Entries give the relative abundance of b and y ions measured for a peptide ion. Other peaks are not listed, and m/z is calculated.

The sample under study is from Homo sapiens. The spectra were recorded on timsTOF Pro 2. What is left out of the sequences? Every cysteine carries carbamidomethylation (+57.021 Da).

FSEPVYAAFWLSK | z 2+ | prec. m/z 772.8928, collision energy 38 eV
234.145 675 y2; 235.108 462 b2; 347.229 426 y3; 364.150 657 b3; 461.203 92 b4; 533.308 527 y4
560.271 111 b5; 680.377 407 y5; 723.335 204 b6; 751.414 574 y6; 794.372 666 b7; 822.451 675 y7
865.409 120 b8; 985.514 897 y8; 1012.477 120 b9; 1084.583 500 y9; 1181.635 999 y10; 1310.678 426 y11

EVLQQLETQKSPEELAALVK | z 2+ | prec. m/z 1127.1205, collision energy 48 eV
342.202 306 b3; 430.302 706 y4; 598.320 280 b5; 840.446 466 b7; 1056.594 759 y10; 1184.688 999 y11
1197.647 733 b10

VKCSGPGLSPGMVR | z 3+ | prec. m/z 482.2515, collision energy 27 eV
228.171 110 b2; 274.187 189 y2; 280.155 208 y5^2; 388.201 126 b3; 405.228 105 y3; 457.250 108 y9^2
462.249 434 y4; 475.233 53 b4; 532.255 105 b5; 559.302 999 y5; 586.284 68 b12^2; 629.308 74 b6
646.334 260 y6; 673.339 181 y13^2; 686.329 158 b7; 759.418 171 y7; 799.413 100 b8; 816.440 100 y8
886.445 168 b9

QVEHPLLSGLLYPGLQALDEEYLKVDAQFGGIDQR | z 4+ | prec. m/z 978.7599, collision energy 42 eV
303.178 135 y2; 481.259 338 b9^2; 494.236 486 b4; 537.801 797 b10^2; 588.310 459 y5; 594.343 364 b11^2
645.331 540 y6; 667.347 999 y12^2; 675.874 702 b12^2; 704.373 621 b6; 792.400 446 y7; 817.457 297 b7
904.489 351 b8; 934.463 283 y16^2; 961.510 918 b9; 991.496 338 y9; 1048.518 472 y18^2; 1074.594 310 b10
1084.037 378 y19^2; 1106.522 135 y10; 1148.066 419 y20^2; 1187.678 540 b11; 1205.591 310 y11; 1233.119 472 y22^2
1233.631 648 b22^2; 1281.645 851 y23^2; 1333.686 135 y12; 1350.742 661 b12; 1354.221 729 b24^2; 1363.177 607 y24^2
1403.755 135 b25^2; 1548.288 203 y28^2

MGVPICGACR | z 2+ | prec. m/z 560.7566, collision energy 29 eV
189.069 119 b2; 288.138 141 b3; 335.150 190 y2; 463.208 423 y4; 498.274 109 b5; 623.239 752 y5
658.305 157 b6; 736.323 304 y6; 833.376 999 y7; 932.444 65 y8; 989.466 144 y9

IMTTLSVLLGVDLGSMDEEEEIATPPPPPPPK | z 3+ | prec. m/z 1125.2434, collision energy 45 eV
341.218 297 y3; 413.745 654 y8^2; 438.271 999 y4; 560.311 250 b5; 632.377 297 y6; 729.429 880 y7
746.412 547 b7; 826.482 357 y8; 859.496 571 b8; 927.530 297 y9; 972.580 119 b9; 998.567 547 y10
1111.651 571 y11; 1258.117 119 y24^2; 1364.193 500 y26^2

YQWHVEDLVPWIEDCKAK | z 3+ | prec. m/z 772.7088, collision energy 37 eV
432.218 269 y7^2; 478.208 69 b3; 479.706 62 b7^2; 506.276 462 y4; 525.258 62 y8^2; 536.248 418 b8^2
573.784 999 y9^2; 615.267 181 b4; 621.302 144 y5; 634.309 175 b10^2; 679.860 287 y11^2; 714.336 481 b5
727.349 81 b11^2; 750.345 87 y6; 843.378 319 b6; 851.429 393 y14^2; 863.429 62 y7; 958.405 568 b7
1049.508 225 y8; 1071.489 256 b8; 1146.561 281 y9; 1170.558 337 b9; 1245.630 556 y10; 1358.714 69 y11

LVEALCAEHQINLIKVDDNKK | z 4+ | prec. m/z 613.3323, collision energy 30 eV
413.239 149 b4; 423.738 702 y7^2; 504.278 472 y4; 619.305 716 y5; 714.414 999 y12^2; 718.373 918 y6
847.465 513 y14^2; 882.984 324 y15^2; 959.552 526 y8; 962.999 716 y16^2; 1055.060 162 y18^2

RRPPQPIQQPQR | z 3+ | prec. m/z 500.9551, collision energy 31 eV
254.161 427 b4^2; 400.230 252 y3; 410.262 349 b3; 423.259 611 b7^2; 487.288 233 b8^2; 507.315 281 b4
551.317 621 b9^2; 594.828 553 y10^2; 656.347 136 y5; 663.873 999 b11^2; 994.543 242 y8; 1188.648 97 y10

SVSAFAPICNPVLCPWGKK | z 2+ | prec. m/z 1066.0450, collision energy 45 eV
274.140 126 b3; 332.229 643 y3; 345.177 804 b4; 492.245 505 b5; 563.282 299 b6; 615.361 287 y5
775.392 539 y6; 888.476 655 y7; 933.450 184 b9; 987.544 999 y8; 1047.493 230 b10; 1084.597 264 y9
1198.640 264 y10; 1243.614 884 b12; 1356.698 643 b13; 1471.755 138 y12; 1568.808 815 y13; 1639.845 482 y14

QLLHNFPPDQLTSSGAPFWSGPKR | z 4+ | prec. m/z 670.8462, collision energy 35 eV
365.703 749 y6^2; 487.764 402 y8^2; 544.320 282 y5; 595.801 304 b10^2; 606.336 434 b5; 638.825 337 y12^2
689.349 304 y13^2; 730.399 130 y6; 746.383 489 b13^2; 753.404 119 b6; 877.468 999 y7; 974.521 271 y8
1045.558 369 y9; 1062.537 228 b9; 1190.595 456 b10

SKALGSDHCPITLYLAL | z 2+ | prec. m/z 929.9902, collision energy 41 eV
316.223 999 y3; 457.277 886 b5; 544.309 490 b6; 592.370 302 y5; 659.336 679 b7; 796.395 377 b8
903.555 189 y8; 956.425 509 b9; 1166.562 679 b11; 1267.610 264 b12; 1315.672 189 y11; 1380.694 547 b13
1543.757 377 b14; 1656.841 434 b15

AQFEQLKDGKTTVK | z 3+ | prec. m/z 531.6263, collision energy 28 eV
347.229 325 y3; 476.214 287 b4; 559.332 287 y10^2; 623.854 500 y11^2; 633.393 999 y6; 697.388 986 y12^2
748.420 425 y7; 1117.658 125 y10